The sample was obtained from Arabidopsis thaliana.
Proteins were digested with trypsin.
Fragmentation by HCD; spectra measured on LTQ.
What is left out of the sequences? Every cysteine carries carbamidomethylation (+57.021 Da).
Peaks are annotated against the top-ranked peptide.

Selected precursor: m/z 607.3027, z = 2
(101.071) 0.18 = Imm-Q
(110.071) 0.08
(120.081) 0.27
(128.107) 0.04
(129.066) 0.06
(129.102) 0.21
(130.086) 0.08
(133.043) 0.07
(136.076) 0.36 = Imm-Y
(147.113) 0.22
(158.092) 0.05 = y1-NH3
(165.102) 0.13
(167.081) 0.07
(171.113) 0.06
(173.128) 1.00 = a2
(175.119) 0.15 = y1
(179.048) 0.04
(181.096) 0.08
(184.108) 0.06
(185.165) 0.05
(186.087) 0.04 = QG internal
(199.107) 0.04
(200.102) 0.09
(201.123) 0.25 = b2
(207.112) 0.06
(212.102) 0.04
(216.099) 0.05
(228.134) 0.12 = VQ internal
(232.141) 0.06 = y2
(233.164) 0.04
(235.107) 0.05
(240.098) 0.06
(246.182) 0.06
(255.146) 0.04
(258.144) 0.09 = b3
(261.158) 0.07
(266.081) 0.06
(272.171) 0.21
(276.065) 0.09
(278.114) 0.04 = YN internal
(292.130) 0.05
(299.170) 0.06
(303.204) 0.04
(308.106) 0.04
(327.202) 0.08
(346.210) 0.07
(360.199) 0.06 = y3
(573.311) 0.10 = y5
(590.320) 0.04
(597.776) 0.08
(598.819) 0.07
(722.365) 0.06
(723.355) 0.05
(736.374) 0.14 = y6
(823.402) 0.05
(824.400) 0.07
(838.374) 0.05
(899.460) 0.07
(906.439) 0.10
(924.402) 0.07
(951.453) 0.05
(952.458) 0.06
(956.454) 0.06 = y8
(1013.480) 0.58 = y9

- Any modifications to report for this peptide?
  No, there is none to report.

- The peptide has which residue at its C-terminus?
  Arginine, R.

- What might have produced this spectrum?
  TVGGYYNVQGR - firm, 99%

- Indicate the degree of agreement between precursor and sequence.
  The deviation from the calculated m/z of 607.3016 is +1.7 ppm.

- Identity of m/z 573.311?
  The identity of the m/z 573.311 peak is y5: the last 5 residues (NVQGR), charge 1+.

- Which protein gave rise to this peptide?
  Probable acyl-activating enzyme 18, peroxisomal (AAE18, Q84P17), residues 598 to 608.

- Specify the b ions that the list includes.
  b2 and b3.